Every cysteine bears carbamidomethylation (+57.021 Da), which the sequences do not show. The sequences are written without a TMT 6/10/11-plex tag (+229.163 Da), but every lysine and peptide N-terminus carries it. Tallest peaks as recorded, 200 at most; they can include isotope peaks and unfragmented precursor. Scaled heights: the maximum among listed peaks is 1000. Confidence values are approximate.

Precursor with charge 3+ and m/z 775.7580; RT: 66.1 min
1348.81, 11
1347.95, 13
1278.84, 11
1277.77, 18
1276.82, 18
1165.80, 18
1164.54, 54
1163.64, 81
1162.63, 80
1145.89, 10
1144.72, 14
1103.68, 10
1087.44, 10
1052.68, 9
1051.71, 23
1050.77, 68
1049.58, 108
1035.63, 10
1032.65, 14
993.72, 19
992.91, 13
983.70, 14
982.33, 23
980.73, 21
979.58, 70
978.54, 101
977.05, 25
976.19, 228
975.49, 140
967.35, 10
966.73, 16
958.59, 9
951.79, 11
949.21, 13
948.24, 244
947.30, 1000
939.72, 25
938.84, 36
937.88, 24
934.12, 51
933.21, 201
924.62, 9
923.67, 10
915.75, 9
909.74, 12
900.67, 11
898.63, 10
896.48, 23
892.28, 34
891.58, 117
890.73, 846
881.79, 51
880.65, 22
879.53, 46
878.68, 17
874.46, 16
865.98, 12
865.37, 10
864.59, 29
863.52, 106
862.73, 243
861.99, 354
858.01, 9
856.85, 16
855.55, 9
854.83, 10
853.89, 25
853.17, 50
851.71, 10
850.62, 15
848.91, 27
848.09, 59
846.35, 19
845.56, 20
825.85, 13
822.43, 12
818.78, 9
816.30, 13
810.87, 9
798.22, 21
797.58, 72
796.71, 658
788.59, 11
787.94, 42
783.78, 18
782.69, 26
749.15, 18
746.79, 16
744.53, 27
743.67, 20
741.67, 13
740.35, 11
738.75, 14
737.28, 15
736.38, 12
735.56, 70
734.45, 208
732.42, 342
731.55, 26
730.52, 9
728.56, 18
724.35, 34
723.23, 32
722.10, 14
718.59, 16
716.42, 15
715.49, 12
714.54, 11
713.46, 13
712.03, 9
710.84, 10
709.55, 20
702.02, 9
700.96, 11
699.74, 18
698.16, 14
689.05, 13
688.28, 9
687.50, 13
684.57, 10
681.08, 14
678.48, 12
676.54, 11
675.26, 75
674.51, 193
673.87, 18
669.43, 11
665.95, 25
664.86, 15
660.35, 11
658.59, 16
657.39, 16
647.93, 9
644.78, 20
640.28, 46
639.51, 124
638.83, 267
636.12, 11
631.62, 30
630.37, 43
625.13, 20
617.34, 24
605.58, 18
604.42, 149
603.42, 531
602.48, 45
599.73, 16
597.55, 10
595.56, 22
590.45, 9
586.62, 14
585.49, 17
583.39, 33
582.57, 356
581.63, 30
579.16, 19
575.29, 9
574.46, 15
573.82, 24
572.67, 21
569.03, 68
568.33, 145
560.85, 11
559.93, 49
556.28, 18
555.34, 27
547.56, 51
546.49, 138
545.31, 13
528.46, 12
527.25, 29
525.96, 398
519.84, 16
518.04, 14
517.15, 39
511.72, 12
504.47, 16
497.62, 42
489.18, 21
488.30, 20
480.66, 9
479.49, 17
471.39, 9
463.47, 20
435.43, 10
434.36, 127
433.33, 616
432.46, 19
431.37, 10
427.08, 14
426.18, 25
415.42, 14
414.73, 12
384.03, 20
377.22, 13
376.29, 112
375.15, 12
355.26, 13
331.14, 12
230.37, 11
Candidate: LHDNGINGILADEMGLGK
Estimated confidence: 99%
Formula: C95[13C]8H171N25[15N]2O31S | Intensity explained: 60% | Bonds covered: 11 of 17 | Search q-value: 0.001 | Protein: Uncharacterized protein (PECAL_6P03260, A0A8J2SZN3) | Protein positions: 193-210 | Organism: Pelagomonas calceolata
Peak labels:
- 376.29: y_1
- 433.33: y_2
- 546.49: y_3
- 603.42: y_4
- 734.45: y_5
- 863.52: y_6
- 978.54: y_7
- 1049.58: y_8
- 1162.63: y_9
- 879.53: b_6
- 525.96: b_8++
- 1163.64: b_9
- 582.57: b_9++
- 674.51: b_11++
- 796.71: b_13++
- 861.99: b_14++
- 890.73: b_15++
- 947.30: b_16++
- 845.56: y_6-H2O
- 638.83: b_10++ or y_10++
- 975.49: b_17++ or b_7-H2O
- 377.22: y_1 isotope
- 434.36: y_2 isotope
- 547.56: y_3 isotope
- 604.42: y_4 isotope
- 735.56: y_5 isotope
- 864.59: y_6 isotope
- 880.65: b_6 isotope
- 979.58: y_7 isotope
- 1050.77: y_8 isotope
- 1164.54: b_9 isotope

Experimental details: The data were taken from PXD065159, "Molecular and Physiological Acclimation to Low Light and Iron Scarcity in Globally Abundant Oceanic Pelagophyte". Derived from Pelagomonas calceolata. The sample was digested using trypsin. Tandem mass spectra were obtained on LTQ Orbitrap Velos by means of CID fragmentation. Fragment m/z values are accurate only to about 0.5.